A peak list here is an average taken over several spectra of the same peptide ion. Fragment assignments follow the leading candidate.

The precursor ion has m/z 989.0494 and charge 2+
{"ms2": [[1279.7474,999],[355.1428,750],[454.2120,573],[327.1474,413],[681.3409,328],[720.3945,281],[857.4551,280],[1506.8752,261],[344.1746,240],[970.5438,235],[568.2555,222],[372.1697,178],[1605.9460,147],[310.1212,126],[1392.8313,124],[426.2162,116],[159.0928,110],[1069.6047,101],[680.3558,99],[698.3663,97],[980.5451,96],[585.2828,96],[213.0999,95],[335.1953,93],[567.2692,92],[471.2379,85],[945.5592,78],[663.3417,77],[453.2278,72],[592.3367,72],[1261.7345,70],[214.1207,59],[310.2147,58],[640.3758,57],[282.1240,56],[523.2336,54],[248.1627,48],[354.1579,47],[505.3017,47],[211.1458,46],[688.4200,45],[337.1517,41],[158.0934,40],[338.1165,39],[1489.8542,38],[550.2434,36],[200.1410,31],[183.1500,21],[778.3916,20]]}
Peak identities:
a1: 158.0934
Imm-W: 159.0928
internal-LP-CO: 183.1500
internal-LP: 211.1458
internal-VN: 214.1207
y2: 248.1627
internal-PLV: 310.2147
y3: 335.1953
a2: 344.1746
b2-H2O: 354.1579
b2-NH3: 355.1428
b2: 372.1697
b3-H2O: 453.2278
b3-NH3: 454.2120
b3: 471.2379
y5: 505.3017
b4-H2O: 567.2692
b4-NH3: 568.2555
b4: 585.2828
y6: 592.3367
y13 2+: 640.3758
b5-H2O: 680.3558
b5-NH3: 681.3409
b5: 698.3663
y8: 720.3945
b6-NH3: 778.3916
y9: 857.4551
y10: 970.5438
p-NH3 2+: 980.5451
y11: 1069.6047
y13-H2O: 1261.7345
y13: 1279.7474
y14: 1392.8313
y15-NH3: 1489.8542
y15: 1506.8752
y16: 1605.9460
Rank 1: [Carbamidomethyl]-QWVNLPLVLHGASGLSTK
Conf.: 0.99
Alternatives: nothing close
Formula: C90H145N25O25; Theoretical neutral mass: 1976.0843 Da; Intensity explained: 84%

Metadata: Species of origin: Escherichia coli. These are HCD spectra.